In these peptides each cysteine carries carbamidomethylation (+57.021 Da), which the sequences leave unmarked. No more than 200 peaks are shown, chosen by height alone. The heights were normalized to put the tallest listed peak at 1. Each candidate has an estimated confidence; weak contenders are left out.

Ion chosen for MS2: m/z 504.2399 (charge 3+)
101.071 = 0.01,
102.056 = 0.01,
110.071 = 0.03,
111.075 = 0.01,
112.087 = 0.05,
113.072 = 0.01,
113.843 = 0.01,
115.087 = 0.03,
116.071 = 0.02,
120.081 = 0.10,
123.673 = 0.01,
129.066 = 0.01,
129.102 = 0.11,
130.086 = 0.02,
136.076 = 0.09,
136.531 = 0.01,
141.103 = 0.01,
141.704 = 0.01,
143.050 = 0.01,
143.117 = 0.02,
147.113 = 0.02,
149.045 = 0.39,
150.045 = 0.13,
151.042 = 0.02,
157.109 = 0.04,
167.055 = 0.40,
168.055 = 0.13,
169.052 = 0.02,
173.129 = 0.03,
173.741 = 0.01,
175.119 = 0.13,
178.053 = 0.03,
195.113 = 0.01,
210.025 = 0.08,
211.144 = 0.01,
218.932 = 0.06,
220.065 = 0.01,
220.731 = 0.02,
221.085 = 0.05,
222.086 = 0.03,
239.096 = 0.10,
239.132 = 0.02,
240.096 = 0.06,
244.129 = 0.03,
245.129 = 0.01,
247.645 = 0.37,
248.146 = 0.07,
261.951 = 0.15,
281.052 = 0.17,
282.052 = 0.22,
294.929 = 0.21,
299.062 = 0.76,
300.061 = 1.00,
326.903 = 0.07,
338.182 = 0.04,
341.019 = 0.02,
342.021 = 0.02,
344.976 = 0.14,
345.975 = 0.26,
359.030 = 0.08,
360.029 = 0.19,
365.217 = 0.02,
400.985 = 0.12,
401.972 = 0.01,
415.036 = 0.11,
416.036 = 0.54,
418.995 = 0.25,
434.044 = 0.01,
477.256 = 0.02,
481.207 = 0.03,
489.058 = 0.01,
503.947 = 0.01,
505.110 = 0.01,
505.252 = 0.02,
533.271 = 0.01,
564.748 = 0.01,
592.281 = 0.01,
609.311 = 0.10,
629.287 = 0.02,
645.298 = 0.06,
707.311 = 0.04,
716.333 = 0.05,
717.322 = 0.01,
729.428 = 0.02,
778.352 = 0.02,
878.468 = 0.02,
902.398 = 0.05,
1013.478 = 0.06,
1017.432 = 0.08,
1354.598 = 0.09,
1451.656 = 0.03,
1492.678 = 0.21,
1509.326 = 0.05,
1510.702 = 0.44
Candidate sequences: {"RPEDFAADDYRR": "almost certain, 99%"}
Calculated mass: 1509.6961 Da
Error: +1.2 ppm
Matched intensity: 22%
Backbone bonds with an ion: 9 of 11
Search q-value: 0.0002
Observed mass: 1509.698 Da
Peak annotations: 175.119 = y1; 247.645 = y3^2+; 609.311 = y4; 1013.478 = y8; 564.748 = y9^2+; 629.287 = y10^2+; 1354.598 = y11; 645.298 = b5; 716.333 = b6; 902.398 = b8; 1017.432 = b9; 157.109 = y1-18; 477.256 = y3-17; 239.132 = y3-17^2+; 592.281 = y4-17; 707.311 = y5-17; 778.352 = y6-17; 481.207 = b4-17; 1510.702 = parent; 102.056 = immonium E; 112.087 = immonium R-17; 120.081 = immonium F; 136.076 = immonium Y; 248.146 = y3^2+ isotope

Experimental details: enzyme=trypsin. Acquired on Orbitrap Fusion. Fragments with a clear isotope pattern were recalculated as singly charged ions.